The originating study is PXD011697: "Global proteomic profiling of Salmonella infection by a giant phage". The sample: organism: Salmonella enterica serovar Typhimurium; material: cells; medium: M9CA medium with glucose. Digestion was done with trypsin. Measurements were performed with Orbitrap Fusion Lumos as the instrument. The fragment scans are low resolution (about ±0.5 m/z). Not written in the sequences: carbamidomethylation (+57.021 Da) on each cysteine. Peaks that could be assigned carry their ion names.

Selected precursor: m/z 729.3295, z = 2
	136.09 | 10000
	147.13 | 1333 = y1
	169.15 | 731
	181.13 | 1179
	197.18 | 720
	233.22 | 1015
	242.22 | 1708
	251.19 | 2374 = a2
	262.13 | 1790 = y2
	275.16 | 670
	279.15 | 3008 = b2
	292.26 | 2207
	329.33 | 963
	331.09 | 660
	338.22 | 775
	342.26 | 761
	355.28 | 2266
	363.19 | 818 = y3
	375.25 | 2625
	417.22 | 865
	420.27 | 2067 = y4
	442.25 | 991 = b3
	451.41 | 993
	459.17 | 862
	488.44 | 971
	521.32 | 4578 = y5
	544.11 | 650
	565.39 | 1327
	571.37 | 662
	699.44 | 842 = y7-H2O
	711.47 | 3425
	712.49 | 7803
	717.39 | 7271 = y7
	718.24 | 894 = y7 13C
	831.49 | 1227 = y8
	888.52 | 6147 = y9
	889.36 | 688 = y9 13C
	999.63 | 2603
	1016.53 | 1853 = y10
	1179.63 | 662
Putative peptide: YDYQGNPVTGTDK, secure, 99%
Mods: none
Formula: C63H92N16O24
Precursor error: -1.8 ppm
Explained intensity: 43%
Bond coverage: 10 of 12
Neutral mass: 1456.644 Da